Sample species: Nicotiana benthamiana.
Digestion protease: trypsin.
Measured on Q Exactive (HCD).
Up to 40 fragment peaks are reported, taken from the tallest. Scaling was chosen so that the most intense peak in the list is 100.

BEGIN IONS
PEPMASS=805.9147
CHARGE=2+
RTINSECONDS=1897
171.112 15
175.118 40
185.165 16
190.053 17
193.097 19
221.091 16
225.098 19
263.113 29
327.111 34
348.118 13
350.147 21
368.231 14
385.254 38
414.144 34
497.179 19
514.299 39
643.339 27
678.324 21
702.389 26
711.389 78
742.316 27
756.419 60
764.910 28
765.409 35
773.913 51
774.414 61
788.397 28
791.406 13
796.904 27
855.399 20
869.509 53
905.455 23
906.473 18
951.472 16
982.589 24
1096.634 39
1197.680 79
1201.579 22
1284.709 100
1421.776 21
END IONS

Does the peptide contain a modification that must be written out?
Yes, specifically acetylation on the N-terminus and oxidation on M1.

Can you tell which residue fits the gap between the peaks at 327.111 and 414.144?
The gap comes to 87.033. The residue that fits is serine (S), residue mass 87.032.

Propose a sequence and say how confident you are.
[Acetyl]-M[Oxidation]HSTNLLLEEPIR
Confidence: 99%
Next best: n/a

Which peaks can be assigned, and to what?
175.118  y1
190.053  b1
225.098  HS internal
263.113  b2-64
327.111  b2
350.147  b3-64
368.231  y3-17
385.254  y3
414.144  b3
497.179  b4-18
514.299  y4
643.339  y5
702.389  y12-18^2+
711.389  y12^2+
742.316  b6
756.419  y6
773.913  precursor-64^2+
774.414  precursor-64^2+ isotope
791.406  b7-64
796.904  precursor-18^2+
855.399  b7
869.509  y7
982.589  y8
1096.634  y9
1197.680  y10
1284.709  y11
1421.776  y12

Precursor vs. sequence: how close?
Computed m/z 805.9140, giving +0.9 ppm error.

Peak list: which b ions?
b1, b2, b3, b6 and b7.

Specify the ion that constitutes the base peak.
m/z 1284.709 = y11; the last 11 residues (STNLLLEEPIR), charge 1+.